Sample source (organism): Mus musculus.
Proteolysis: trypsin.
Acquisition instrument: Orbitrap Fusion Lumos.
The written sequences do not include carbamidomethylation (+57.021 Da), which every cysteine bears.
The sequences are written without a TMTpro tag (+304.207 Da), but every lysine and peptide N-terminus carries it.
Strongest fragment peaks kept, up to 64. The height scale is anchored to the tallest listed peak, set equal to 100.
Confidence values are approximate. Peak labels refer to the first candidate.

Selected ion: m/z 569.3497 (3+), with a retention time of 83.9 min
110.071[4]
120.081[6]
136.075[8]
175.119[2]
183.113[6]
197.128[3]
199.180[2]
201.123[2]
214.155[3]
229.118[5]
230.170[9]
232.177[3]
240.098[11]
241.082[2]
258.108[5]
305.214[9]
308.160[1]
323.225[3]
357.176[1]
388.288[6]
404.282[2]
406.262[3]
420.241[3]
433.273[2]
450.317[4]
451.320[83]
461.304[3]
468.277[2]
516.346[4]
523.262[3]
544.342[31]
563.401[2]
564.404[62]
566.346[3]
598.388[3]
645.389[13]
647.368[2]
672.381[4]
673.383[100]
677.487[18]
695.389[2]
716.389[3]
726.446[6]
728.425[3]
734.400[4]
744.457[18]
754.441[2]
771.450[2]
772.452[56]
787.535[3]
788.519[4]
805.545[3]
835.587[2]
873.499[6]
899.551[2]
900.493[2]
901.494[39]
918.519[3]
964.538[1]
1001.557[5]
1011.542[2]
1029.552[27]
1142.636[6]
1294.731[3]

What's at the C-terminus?
Residue: lysine (K).

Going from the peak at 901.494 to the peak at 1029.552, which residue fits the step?
The gap comes to 128.058. The residue that fits is glutamine (Q), residue mass 128.059.

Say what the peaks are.
451.320 y1+, 564.404 y2+, 677.487 y3+, 805.545 y4+, 772.452 b5+, 901.494 b6+, 1029.552 b7+, 1142.636 b8+, 787.535 y4-H2O+, 788.519 y4-NH3+, 544.342 y7-NH3++, 754.441 b5-H2O+, 1011.542 b7-H2O+, 406.262 a1+, 744.457 a5+, 873.499 a6+, 1001.557 a7+, 240.098 int(EQ-H2O), 258.108 int(EQ), 305.214 intact tag

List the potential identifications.
EPAGLEQILK
Posterior probability: 99%

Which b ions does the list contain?
b5, b6, b7 and b8.

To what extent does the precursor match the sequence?
The computed m/z is 569.3496; the error is therefore +0.1 ppm.

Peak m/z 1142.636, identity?
The signal at m/z 1142.636 is annotated b8+: the first 8 residues (EPAGLEQI), charge 1+.